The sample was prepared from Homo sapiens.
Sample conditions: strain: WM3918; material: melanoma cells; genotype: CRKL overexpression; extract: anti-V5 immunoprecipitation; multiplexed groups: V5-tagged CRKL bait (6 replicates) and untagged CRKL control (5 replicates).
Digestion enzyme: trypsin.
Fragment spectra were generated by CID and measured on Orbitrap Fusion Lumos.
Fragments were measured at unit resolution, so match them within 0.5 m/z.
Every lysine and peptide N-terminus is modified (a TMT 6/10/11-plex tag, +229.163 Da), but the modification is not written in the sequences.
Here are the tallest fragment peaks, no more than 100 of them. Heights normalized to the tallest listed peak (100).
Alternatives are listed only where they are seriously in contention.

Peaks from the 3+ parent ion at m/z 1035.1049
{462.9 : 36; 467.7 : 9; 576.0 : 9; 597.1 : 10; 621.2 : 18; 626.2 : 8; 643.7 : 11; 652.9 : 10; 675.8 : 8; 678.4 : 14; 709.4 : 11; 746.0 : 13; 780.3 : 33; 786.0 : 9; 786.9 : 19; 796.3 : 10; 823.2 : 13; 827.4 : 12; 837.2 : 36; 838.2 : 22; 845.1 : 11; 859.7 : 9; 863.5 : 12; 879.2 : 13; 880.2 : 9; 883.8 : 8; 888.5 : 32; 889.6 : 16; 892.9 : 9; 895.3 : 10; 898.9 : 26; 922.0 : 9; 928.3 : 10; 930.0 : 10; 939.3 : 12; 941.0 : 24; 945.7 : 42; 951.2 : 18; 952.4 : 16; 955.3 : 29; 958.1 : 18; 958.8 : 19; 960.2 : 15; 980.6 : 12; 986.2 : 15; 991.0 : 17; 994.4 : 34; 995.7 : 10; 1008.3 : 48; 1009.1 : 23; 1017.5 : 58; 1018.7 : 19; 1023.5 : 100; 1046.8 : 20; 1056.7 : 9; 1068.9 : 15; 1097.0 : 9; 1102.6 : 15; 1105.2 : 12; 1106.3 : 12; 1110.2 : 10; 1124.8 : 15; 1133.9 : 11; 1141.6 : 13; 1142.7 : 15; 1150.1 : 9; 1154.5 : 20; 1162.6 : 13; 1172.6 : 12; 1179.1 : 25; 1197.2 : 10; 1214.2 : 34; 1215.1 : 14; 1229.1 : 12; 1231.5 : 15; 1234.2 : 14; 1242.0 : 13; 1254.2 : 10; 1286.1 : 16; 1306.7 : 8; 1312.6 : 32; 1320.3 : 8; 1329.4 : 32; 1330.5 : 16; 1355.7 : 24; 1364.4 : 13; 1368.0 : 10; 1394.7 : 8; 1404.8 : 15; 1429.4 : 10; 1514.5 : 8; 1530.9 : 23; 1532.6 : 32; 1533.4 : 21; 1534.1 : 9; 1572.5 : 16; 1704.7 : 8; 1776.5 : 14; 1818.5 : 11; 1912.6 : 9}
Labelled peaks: y5 at 462.9; y6 at 626.2; y8 at 780.3; y9 at 837.2; y11 at 951.2; y12 at 1008.3; y17 at 1514.5; y19++ at 859.7; y20++ at 888.5; y21++ at 945.7; y25++ at 1141.6; y28++ at 1242.0; b5 at 621.2; b9 at 879.2; b10 at 994.4; b12 at 1214.2; b15 at 1532.6; b18 at 1818.5; b24++ at 1133.9; b25++ at 1162.6; b29++ at 1364.4; y9 isotope at 838.2; b9 isotope at 880.2; b12 isotope at 1215.1; b15 isotope at 1533.4
Candidate: GGGGYGGSGDGYNGFGNDGGYGGGGPGYSGGSR
P(correct): 0.99
Chemical formula: C127[13C]4H180N39[15N]O49; Matched intensity: 31%; Cleavages seen: 17 of 32; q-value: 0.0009; Protein: Heterogeneous nuclear ribonucleoprotein A1 (HNRNPA1, P09651); Order taken from the database: G1-Y5, G6-S8, G11-Y12, N17-D18, G19-Y21, P26-G27, G30-R33